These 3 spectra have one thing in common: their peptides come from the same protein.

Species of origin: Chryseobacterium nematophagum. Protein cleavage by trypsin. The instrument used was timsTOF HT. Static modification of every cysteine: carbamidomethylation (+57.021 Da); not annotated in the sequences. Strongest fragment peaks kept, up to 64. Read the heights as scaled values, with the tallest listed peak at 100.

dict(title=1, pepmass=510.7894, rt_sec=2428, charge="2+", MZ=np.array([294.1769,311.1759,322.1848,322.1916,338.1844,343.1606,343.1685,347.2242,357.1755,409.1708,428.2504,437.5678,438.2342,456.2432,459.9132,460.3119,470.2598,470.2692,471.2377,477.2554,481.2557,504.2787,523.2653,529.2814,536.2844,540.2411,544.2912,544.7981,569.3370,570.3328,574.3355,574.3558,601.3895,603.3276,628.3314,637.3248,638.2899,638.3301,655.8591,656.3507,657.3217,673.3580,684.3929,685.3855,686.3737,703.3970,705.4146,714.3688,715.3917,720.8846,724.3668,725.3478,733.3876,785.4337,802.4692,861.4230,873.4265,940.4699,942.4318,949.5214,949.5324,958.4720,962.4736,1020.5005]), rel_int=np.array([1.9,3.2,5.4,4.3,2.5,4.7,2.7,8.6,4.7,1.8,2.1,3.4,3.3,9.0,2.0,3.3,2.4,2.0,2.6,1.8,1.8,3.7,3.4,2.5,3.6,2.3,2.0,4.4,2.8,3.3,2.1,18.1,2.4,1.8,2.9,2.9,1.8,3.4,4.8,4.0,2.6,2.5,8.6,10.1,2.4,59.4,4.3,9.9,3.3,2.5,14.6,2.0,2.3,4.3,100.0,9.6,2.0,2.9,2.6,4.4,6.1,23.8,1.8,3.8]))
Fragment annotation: 347.2242 y3; 460.3119 y4; 574.3558 y5; 703.3970 y6; 802.4692 y7; 949.5324 y8; 685.3855 y6-H2O; 686.3737 y6-NH3; 785.4337 y7-NH3; 657.3217 b6-NH3; 343.1606 internal VEN; 357.1755 internal ENL; 428.2504 internal NLLS; 456.2432 internal VENL; 470.2598 internal ENLL
Interpretation: AFVENLLSK
Confidence in the match: 99%

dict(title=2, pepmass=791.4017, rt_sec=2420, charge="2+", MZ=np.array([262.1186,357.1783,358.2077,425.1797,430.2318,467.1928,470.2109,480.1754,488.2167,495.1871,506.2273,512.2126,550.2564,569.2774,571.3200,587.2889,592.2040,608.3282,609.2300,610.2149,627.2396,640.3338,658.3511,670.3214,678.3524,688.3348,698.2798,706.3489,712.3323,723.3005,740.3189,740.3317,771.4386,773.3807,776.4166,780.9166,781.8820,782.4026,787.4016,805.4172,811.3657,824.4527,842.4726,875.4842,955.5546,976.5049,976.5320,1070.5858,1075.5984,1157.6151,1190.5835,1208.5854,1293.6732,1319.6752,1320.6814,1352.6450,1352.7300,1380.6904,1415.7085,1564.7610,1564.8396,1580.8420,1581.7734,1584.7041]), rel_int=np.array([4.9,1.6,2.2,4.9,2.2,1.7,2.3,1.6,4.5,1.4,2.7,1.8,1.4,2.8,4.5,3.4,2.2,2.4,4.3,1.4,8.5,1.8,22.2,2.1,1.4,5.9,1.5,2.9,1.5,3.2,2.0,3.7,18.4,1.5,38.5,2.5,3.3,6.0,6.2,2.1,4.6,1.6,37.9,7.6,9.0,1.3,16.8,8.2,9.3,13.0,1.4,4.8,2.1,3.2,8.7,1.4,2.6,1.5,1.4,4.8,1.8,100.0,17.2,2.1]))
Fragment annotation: 358.2077 y3; 571.3200 y5; 658.3511 y6; 771.4386 y7; 842.4726 y8; 955.5546 y9; 1070.5858 y10; 1157.6151 y11; 1320.6814 y12; 262.1186 b2; 425.1797 b3; 512.2126 b4; 627.2396 b5; 740.3189 b6; 811.3657 b7; 640.3338 y6-H2O; 824.4527 y8-H2O; 495.1871 b4-NH3; 609.2300 b5-H2O; 610.2149 b5-NH3; 723.3005 b6-NH3; 712.3323 a6; 782.4026 parent-H2O++; 480.1754 internal NYSD
Interpretation: FNYSDIAISNVNPK
Confidence in the match: 99%

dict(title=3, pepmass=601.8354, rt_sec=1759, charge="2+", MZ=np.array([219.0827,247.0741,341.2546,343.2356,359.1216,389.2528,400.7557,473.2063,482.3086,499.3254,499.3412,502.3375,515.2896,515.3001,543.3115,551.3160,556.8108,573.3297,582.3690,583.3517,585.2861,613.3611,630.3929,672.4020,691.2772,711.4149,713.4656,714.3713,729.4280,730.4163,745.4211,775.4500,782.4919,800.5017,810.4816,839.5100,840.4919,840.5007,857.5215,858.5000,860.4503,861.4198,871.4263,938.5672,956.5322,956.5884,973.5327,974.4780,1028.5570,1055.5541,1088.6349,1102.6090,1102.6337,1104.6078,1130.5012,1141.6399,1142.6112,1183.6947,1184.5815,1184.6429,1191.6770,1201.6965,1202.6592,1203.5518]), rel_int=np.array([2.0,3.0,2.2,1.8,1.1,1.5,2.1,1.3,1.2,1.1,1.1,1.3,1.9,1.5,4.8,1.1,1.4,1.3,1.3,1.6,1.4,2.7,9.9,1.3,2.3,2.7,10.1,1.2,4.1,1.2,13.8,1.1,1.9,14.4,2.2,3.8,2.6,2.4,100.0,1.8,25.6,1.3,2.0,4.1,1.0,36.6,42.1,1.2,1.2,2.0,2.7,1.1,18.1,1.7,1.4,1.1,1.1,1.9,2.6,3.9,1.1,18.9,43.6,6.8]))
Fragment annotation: 343.2356 y3; 499.3412 y4; 713.4656 y6; 800.5017 y7; 400.7557 y7++; 857.5215 y8; 956.5884 y9; 247.0741 b2; 482.3086 y4-NH3; 582.3690 y5-H2O; 583.3517 y5-NH3; 782.4919 y7-H2O; 839.5100 y8-H2O; 840.4919 y8-NH3; 938.5672 y9-H2O; 219.0827 a2; 1202.6592 parent
Interpretation: DMVGSITRPVK
Confidence in the match: 99%

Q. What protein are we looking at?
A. Periplasmic beta-glucosidase (bglX, A0A3M7L6Z4).

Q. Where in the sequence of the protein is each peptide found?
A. AFVENLLSK (40-48), FNYSDIAISNVNPK (660-673), DMVGSITRPVK (702-712).

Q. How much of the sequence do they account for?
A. They cover 34 of 775 residues (4%).